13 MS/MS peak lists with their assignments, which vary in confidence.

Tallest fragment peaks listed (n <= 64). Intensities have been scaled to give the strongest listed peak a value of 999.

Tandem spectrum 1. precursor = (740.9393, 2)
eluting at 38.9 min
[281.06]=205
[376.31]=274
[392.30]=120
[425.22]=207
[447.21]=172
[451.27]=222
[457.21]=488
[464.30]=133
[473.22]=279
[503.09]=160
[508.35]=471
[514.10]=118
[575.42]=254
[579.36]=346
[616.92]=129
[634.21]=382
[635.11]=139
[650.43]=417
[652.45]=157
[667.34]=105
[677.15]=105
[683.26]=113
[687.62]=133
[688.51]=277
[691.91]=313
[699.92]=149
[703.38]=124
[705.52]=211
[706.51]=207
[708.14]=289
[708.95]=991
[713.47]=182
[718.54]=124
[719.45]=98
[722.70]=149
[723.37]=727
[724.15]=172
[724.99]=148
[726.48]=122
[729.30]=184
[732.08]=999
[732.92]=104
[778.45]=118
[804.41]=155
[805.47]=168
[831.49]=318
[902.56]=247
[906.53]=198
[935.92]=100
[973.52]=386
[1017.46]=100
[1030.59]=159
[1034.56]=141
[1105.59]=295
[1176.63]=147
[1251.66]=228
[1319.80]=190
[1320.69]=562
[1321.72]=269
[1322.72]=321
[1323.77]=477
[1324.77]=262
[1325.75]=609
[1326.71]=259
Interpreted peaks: b1 376.31, b2 447.21, y1 451.27, y2 508.35, b3 575.42, y3 579.36, y4 650.43, b4 703.38, precursor-H2O++ 732.08, y5 778.45, b5 831.49, b6 902.56, y6 906.53, b7 973.52, b8 1030.59, y7 1034.56, y8 1105.59
Top hit: [TMTpro]-AAQQQAAGK[TMTpro] [99%]
Modifications: a TMTpro tag on the N-terminus and a TMTpro tag on K9
Species: Homo sapiens

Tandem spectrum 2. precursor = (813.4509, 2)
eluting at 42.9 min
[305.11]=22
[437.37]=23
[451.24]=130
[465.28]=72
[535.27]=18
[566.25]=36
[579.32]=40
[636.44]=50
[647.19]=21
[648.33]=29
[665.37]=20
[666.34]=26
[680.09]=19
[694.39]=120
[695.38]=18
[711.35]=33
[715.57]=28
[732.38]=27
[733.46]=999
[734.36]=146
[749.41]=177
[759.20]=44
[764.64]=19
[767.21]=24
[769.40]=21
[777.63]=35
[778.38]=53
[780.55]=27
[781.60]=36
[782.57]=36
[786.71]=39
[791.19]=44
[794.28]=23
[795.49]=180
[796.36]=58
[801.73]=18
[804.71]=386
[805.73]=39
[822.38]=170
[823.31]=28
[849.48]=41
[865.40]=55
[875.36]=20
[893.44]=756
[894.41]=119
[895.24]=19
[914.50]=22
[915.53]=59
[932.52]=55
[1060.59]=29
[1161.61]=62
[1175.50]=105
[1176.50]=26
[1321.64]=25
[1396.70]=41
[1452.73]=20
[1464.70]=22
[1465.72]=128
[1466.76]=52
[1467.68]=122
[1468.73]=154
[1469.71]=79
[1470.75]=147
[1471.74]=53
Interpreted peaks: a1 437.37, y1 451.24, b1 465.28, b2 566.25, y2 579.32, y3 636.44, a3 666.34, b3 694.39, b3 iso1 695.38, y4 733.46, y4 iso1 734.36, precursor-H2O++ 804.71, b4 822.38, b4 iso1 823.31, a5 865.40, b5-H2O 875.36, b5 893.44, b5 iso1 894.41, y6-H2O 914.50, y6-NH3 915.53, y6 932.52, y7 1060.59, y8 1161.61, b8 1175.50, b8 iso1 1176.50
Top hit: [TMTpro]-C[Carbamidomethyl]TQQAPGQK[TMTpro] [99%]
Modifications: a TMTpro tag on the N-terminus, carbamidomethylation on C1 and a TMTpro tag on K9

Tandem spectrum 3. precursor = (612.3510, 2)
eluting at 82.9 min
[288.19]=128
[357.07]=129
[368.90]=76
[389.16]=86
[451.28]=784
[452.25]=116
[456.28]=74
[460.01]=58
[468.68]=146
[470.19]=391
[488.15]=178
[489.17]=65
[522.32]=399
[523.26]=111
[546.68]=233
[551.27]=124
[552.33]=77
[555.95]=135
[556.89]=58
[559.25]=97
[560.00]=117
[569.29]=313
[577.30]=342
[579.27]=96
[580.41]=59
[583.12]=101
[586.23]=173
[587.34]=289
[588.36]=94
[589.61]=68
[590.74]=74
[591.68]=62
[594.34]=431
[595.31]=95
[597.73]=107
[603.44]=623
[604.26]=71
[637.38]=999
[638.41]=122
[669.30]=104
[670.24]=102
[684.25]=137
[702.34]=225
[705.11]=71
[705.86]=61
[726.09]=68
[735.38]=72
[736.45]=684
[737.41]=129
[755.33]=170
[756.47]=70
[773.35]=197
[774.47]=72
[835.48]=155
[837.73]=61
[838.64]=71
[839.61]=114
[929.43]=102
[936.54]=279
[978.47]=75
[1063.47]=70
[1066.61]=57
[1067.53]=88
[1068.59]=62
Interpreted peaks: b2 288.19, y4++ 368.90, b3 389.16, y1 451.28, y1 iso1 452.25, y6++ 468.68, b4-H2O 470.19, b4 488.15, b4 iso1 489.17, y2 522.32, y2 iso1 523.26, a5 559.25, b5-H2O 569.29, b5 587.34, b5 iso1 588.36, precursor-H2O++ 603.44, y3 637.38, y3 iso1 638.41, b6-H2O 684.25, b6 702.34, y4 736.45, y4 iso1 737.41, b7-H2O 755.33, b7-H2O iso1 756.47, b7 773.35, b7 iso1 774.47, y5 835.48, y6 936.54
Top hit: TWTVVDAK[TMTpro] [99%]
Modifications: a TMTpro tag on K8
Species: Homo sapiens

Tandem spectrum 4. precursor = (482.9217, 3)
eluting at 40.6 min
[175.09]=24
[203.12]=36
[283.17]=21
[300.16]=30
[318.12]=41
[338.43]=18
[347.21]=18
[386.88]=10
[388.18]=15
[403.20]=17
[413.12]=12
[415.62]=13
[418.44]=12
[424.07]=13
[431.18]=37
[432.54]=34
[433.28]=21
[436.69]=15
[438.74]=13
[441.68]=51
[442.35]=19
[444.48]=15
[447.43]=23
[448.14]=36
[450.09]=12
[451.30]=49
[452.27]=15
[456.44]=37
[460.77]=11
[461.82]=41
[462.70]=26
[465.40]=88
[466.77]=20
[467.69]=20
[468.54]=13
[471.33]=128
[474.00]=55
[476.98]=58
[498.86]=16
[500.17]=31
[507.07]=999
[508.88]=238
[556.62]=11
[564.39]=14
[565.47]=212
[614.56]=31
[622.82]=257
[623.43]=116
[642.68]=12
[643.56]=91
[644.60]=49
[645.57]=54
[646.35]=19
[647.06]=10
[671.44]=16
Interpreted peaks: a2 175.09, b2 203.12, y2++ 283.17, b3-H2O 300.16, b3 318.12, b4 431.18, b8++ 441.68, y1 451.30, y1 iso1 452.27, y5++ 465.40, y6++ 508.88, y2 or y7++ 565.47, y8++ 622.82
Top hit: DSDLSHVQNK[TMTpro] [99%]
Modifications: a TMTpro tag on K10
Species: Homo sapiens

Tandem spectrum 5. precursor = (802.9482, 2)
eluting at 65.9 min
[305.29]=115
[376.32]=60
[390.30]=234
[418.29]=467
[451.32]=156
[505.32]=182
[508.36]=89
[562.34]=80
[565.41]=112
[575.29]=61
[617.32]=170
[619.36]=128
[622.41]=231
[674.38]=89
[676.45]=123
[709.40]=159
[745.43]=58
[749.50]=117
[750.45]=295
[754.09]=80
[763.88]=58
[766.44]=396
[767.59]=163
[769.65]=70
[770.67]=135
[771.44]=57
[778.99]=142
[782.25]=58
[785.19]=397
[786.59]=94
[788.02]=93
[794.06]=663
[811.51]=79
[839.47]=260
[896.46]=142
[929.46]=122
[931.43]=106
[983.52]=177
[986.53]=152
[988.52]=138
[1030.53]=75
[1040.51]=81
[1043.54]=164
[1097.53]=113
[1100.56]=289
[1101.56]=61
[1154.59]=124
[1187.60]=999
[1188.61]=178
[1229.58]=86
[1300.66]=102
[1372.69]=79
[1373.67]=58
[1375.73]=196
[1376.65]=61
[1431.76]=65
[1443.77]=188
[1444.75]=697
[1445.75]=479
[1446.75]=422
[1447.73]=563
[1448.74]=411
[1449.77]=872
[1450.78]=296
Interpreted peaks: a1 390.30, b1 418.29, y1 451.32, b2 505.32, y2 508.36, b3 562.34, y3 565.41, b4 619.36, y4 622.41, b5 676.45, y5 709.40, y6-NH3 749.50, y6 766.44, y6 iso1 767.59, precursor-H2O++ 794.06, a6 811.51, b6 839.47, b7 896.46, y7 929.46, b8 983.52, y8 986.53, b9 1040.51, y9 1043.54, b10 1097.53, y10 1100.56, y10 iso1 1101.56, b11 1154.59, y11 1187.60, y11 iso1 1188.61
Top hit: [TMTpro]-ISGGGYGSGGGK[TMTpro] [99%]
Modifications: a TMTpro tag on the N-terminus and a TMTpro tag on K12
Species: Homo sapiens

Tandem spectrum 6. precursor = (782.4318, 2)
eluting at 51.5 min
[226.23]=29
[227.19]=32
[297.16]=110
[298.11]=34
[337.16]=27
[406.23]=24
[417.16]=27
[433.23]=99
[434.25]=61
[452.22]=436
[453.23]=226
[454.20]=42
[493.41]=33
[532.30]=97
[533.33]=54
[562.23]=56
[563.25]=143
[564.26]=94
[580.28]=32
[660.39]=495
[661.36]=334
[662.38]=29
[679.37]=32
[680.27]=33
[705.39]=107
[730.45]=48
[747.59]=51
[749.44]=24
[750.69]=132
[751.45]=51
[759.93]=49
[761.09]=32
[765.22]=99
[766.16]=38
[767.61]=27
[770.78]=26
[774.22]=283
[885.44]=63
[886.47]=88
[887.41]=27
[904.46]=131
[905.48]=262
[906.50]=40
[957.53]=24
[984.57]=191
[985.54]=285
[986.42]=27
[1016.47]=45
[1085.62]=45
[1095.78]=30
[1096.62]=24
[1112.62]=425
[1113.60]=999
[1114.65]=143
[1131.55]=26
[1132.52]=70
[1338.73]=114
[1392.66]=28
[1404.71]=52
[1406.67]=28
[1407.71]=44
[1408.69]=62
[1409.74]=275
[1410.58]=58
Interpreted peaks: y2 227.19, y3-H2O 337.16, b1 433.23, y4 452.22, b2 532.30, y5-H2O 562.23, y5-NH3 563.25, y5 580.28, b3 660.39, y6 679.37, precursor-NH3++ 774.22, b5 885.44, y8-H2O 886.47, y8 904.46, b6 984.57, b7 1112.62, y10-H2O 1113.60, y10-H2O iso1 1114.65, y10 1131.55, b10 1408.69
Top hit: [TMTpro]-QVQPQVQPQAH [99%]
Modifications: a TMTpro tag on the N-terminus
Species: Homo sapiens

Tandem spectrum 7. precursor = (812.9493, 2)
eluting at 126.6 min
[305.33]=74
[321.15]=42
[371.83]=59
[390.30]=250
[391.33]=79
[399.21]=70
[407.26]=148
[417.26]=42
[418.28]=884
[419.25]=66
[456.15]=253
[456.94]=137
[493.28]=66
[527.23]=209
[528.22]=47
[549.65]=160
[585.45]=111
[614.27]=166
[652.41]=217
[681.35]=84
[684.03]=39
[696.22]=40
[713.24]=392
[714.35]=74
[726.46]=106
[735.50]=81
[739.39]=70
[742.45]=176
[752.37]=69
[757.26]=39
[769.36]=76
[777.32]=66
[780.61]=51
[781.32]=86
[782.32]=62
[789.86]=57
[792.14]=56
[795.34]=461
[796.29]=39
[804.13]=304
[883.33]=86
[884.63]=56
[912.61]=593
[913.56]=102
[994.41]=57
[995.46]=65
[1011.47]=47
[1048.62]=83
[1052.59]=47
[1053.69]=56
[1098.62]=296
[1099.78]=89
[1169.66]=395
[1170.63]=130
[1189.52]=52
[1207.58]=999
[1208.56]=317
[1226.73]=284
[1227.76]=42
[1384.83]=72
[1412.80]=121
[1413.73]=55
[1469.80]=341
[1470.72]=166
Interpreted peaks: a1 390.30, y3 399.21, b1 418.28, b1 iso1 419.25, y4 456.15, y5 527.23, y5 iso1 528.22, b3 614.27, y6 713.24, y6 iso1 714.35, b4 742.45, precursor-H2O++ 804.13, y8 883.33, a6 884.63, b6 912.61, b6 iso1 913.56, y9-NH3 994.41, y9 1011.47, b7 1098.62, b7 iso1 1099.78, b8 1169.66, b8 iso1 1170.63, y11-H2O 1189.52, y11 1207.58, y11 iso1 1208.56, b9 1226.73, b9 iso1 1227.76, a10 1384.83, b10 1412.80, b10 iso1 1413.73, b11 1469.80, b11 iso1 1470.72
Top hit: [TMTpro]-IPVQAVWAGWGH [99%]
Modifications: a TMTpro tag on the N-terminus

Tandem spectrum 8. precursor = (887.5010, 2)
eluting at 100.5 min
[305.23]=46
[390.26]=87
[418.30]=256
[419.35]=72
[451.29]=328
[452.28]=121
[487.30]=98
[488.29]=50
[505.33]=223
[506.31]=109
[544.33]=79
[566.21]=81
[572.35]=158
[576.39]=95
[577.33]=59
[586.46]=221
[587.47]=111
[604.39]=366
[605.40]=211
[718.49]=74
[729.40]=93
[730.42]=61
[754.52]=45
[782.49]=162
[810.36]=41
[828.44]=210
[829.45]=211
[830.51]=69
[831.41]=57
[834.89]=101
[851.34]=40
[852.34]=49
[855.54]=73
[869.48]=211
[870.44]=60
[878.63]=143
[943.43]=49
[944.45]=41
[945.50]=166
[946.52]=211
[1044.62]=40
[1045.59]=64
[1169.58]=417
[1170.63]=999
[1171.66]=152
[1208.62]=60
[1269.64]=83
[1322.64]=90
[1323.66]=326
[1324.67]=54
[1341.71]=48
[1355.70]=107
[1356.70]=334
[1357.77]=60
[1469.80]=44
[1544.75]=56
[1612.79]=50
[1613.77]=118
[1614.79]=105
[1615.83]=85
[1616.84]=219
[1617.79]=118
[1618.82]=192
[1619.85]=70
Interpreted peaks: a1 390.26, b1 418.30, b1 iso1 419.35, y1 451.29, y1 iso1 452.28, b2-H2O 487.30, b2 505.33, y2 566.21, a3 576.39, b3-H2O 586.46, b3-H2O iso1 587.47, b3 604.39, y3 729.40, y4-H2O 810.36, y4 828.44, b5 830.51, y5 943.43, b6 945.50, b7 1044.62, y7 1169.58, b9 1322.64, y9 1355.70
Top hit: [TMTpro]-ISVPEDVYDK[TMTpro] picked at isotope +1 [99%]
Modifications: a TMTpro tag on the N-terminus and a TMTpro tag on K10
Species: Homo sapiens

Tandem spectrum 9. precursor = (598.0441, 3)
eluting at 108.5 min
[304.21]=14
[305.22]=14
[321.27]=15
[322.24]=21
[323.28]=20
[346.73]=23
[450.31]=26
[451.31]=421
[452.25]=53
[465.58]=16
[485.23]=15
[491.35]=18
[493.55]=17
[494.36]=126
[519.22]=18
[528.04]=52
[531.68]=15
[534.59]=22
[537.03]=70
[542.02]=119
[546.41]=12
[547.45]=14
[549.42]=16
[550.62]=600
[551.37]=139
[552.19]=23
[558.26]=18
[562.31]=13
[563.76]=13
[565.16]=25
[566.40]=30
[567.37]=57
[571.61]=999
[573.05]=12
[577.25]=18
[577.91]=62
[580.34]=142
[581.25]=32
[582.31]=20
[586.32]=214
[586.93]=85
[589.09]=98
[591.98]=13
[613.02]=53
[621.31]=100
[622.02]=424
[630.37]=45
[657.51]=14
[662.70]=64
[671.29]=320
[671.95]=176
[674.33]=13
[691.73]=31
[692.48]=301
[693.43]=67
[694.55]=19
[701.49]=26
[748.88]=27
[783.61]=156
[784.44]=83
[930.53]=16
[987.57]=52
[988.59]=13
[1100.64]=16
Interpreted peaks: y4++ 346.73, y1 451.31, y1 iso1 452.25, b7++ 494.36, b8-H2O++ 542.02, y2 or b8++ 550.62, b9++ 586.32, b10-H2O++ 613.02, y3 621.31, b10++ 622.02, b3 630.37, b11++ 671.29, y4 692.48, y4 iso1 693.43, b4 701.49, b7 987.57, b7 iso1 988.59
Top hit: [TMTpro]-VLIANN[Deamidated]GIAAVK[TMTpro] [85%] or [TMTpro]-VLIAN[Deamidated]NGIAAVK[TMTpro] [15%]
The site of the modification is ambiguous.
Modifications: a TMTpro tag on the N-terminus, deamidation on N6 and a TMTpro tag on K12

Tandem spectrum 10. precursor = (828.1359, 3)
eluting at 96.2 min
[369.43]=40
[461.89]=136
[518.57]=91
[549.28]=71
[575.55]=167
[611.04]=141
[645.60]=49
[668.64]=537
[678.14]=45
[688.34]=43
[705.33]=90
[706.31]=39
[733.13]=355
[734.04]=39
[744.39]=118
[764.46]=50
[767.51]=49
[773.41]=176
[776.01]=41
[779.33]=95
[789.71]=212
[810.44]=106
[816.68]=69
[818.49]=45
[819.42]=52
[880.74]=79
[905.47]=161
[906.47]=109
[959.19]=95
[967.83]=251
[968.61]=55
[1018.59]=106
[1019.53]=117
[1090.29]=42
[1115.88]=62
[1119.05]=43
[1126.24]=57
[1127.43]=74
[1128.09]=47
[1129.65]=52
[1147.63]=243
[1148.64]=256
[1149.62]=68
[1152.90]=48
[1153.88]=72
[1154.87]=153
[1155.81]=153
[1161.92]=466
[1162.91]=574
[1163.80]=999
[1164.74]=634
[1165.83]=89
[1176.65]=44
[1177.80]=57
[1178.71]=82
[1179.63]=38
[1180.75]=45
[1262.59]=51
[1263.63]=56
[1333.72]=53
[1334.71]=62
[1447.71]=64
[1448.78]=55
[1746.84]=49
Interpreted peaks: b1++ 369.43, b3++ 461.89, b4++ 518.57, y5 549.28, b5++ 575.55, b6++ 611.04, b7++ 668.64, y6-NH3 688.34, y6 705.33, y6 iso1 706.31, b8++ 733.13, b15+++ 744.39, b16+++ 773.41, b9++ 789.71, y7 818.49, b11-H2O++ 880.74, y8 905.47, y8 iso1 906.47, b12++ 967.83, y9 1018.59, b15++ 1115.88, y10-H2O 1129.65, y10 1147.63, y11 1262.59, y12 1333.72, y13 1447.71, y13 iso1 1448.78
Top hit: [TMTpro]-K[TMTpro]GQLNADEISLRPAQSF [99%]
Modifications: a TMTpro tag on the N-terminus and a TMTpro tag on K1
Species: Homo sapiens

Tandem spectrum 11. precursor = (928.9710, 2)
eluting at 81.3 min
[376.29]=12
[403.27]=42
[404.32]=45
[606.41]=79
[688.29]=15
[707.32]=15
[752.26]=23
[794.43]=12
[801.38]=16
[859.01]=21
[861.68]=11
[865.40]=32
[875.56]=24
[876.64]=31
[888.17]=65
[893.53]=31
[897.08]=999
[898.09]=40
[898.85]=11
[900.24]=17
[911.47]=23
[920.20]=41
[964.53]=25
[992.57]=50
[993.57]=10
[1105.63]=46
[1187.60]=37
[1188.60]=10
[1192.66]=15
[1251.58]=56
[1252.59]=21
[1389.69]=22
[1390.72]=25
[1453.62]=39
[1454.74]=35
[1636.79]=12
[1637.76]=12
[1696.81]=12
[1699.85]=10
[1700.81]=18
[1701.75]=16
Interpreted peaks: a1 376.29, y3 403.27, b1 404.32, b3 606.41, y6 752.26, b5 794.43, y7 865.40, b6-H2O 875.56, b6 893.53, precursor-H2O++ 920.20, b7 992.57, b7 iso1 993.57, b8 1105.63, b9 1192.66, y11 1251.58, y11 iso1 1252.59, y13 1453.62, b11 1454.74
Top hit: [TMTpro]-VSDTSVVLSM[Oxidation]DNNR [99%]
Modifications: a TMTpro tag on the N-terminus and oxidation on M10

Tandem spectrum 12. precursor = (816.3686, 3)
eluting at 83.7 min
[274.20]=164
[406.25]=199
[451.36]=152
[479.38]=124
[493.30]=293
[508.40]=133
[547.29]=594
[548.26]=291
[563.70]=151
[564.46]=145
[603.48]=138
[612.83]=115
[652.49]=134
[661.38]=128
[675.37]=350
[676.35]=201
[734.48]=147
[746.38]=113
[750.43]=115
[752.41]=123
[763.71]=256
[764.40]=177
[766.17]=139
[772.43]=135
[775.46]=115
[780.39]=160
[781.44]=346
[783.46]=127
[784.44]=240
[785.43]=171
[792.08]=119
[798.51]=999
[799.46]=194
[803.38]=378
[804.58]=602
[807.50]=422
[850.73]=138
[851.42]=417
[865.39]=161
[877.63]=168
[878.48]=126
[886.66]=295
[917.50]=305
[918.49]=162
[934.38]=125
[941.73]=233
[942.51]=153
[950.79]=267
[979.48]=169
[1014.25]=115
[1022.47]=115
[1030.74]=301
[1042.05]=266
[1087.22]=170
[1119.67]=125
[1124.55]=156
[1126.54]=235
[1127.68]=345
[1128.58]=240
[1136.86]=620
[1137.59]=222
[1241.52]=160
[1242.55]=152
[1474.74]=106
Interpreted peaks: y2 274.20, b1 406.25, b2 493.30, y4 547.29, y4 iso1 548.26, y10++ 603.48, y5 675.37, y5 iso1 676.35, y12++ 734.48, y6 746.38, b4 750.43, y7 803.38, b12++ 850.73, b5 865.39, b13++ 886.66, y8 917.50, y8 iso1 918.49, b6 979.48, b15++ 1030.74, b16++ 1087.22, b7 1126.54, b17-H2O++ 1127.68, b17++ 1136.86, b8 1241.52, b8 iso1 1242.55
Top hit: [TMTpro]-TSPC[Carbamidomethyl]DNFDC[Carbamidomethyl]QNGAQC[Carbamidomethyl]IVR picked at isotope +1 [80%] or [TMTpro]-TSPC[Carbamidomethyl]DNFDC[Carbamidomethyl]QN[Deamidated]GAQC[Carbamidomethyl]IVR [15%]
Either deamidation, or the instrument picked a heavier isotope.
Species: Homo sapiens

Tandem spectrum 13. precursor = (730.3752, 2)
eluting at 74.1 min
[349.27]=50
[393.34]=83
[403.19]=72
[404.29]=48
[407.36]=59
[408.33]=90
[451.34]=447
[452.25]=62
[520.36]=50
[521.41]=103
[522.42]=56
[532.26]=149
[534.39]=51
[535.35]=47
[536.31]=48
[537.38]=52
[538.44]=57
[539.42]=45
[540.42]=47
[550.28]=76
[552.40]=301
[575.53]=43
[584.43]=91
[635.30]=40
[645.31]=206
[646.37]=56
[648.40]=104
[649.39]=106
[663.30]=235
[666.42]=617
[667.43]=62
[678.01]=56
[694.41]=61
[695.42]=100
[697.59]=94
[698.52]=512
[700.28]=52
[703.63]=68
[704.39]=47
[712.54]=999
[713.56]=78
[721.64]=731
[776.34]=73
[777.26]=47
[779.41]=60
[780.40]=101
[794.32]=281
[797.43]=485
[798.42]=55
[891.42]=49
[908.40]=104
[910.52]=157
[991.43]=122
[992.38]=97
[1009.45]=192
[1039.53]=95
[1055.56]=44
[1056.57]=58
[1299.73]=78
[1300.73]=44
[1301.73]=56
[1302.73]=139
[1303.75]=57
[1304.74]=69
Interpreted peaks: b3-H2O 403.19, y1 451.34, y1 iso1 452.25, y6++ 520.36, b4-H2O 532.26, y2-H2O 534.39, b4 550.28, y2 552.40, y7++ 584.43, a5 635.30, b5-H2O 645.31, y3-H2O 648.40, y3-NH3 649.39, b5 663.30, y3 666.42, y3 iso1 667.43, precursor-H2O++ 721.64, b6-H2O 776.34, y4-H2O 779.41, y4-NH3 780.40, b6 794.32, y4 797.43, y4 iso1 798.42, b7-NH3 891.42, b7 908.40, y5 910.52, b8-H2O 991.43, b8 1009.45, y6 1039.53
Top hit: EYQELMNTK[TMTpro] [99%]
Modifications: a TMTpro tag on K9
Species: Homo sapiens

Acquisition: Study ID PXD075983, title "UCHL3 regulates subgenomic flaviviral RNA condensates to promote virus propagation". The sample is from Homo sapiens. The study asks which host proteins associate with Zika virus subgenomic flaviviral RNA (sfRNA) during infection. HEK293 cells expressing a BoxB-tagged sfRNA or a control RNA motif together with the BASU biotin ligase were infected with Zika virus or mock-infected, and biotinylated proteins were captured on streptavidin and quantified by isobaric-labelled LC-MS/MS. Sample conditions: strain: HEK293; material: streptavidin pulldown of cell lysate; extract: biotinylated proteins (BASU proximity labelling, streptavidin enrichment); mixed conditions: ZIKV sfRNA-BoxB or control RNA motif, Zika virus or mock infection. Peptides were generated by digestion with trypsin. The instrument was Q Exactive HF, and the fragmentation method was CID. Low-resolution MS/MS; allow 0.5 m/z on fragment masses.